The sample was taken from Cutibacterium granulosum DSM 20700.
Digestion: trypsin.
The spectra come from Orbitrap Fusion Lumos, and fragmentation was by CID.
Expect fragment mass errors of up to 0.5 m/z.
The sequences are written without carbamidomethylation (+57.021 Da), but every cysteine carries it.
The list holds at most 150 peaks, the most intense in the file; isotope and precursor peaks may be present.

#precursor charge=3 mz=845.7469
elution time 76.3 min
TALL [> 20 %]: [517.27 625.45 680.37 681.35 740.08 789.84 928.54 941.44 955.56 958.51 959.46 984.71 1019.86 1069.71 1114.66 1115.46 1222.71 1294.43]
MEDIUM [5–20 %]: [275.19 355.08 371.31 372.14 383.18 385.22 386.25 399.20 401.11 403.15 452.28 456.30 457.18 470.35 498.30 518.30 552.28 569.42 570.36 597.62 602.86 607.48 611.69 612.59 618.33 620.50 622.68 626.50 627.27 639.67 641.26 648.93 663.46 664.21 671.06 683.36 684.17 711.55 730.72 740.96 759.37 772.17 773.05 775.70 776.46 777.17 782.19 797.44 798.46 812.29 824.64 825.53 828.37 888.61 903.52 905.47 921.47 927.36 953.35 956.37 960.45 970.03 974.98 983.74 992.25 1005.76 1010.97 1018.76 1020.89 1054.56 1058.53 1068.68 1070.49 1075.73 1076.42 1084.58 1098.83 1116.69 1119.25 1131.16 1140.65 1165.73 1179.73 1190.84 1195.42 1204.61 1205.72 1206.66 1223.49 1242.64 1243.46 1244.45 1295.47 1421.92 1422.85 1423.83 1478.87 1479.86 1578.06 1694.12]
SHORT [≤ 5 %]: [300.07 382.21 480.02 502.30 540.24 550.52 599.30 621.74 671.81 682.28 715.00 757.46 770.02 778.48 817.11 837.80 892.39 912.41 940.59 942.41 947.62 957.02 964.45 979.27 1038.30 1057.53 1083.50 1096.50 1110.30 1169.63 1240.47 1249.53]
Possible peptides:
#1 IPTVTIFMDGFAQGVDYYNQQK | confident, 99%
Mods: none | Elemental formula: C116H171N27O35S | Monoisotopic mass: 2534.2152 Da | Mass error: +1.5 ppm | Bond coverage: 14 of 21 | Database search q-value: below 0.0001 | Precursor neutral mass: 2534.219 Da
Ion assignments: 275.19 = y2, 403.15 = y3, 517.27 = y4, 518.30 = y4 13C, 607.48 = b6-H2O, 625.45 = b6, 680.37 = y5, 681.35 = y5 13C, 740.08 = b14^2+, 759.37 = y13^2+, 789.84 = b15^2+, 817.11 = y14^2+, 903.52 = b8, 928.54 = b17^2+, 941.44 = y7-NH3, 942.41 = y7-NH3 13C, 958.51 = y7, 959.46 = y7 13C, 1057.53 = y8, 1075.73 = b10, 1114.66 = y9, 1115.46 = y9 13C, 1131.16 = b20^2+, 1195.42 = b21^2+, 1222.71 = b11, 1242.64 = y10, 1243.46 = y10 13C, 1421.92 = b13, 1478.87 = b14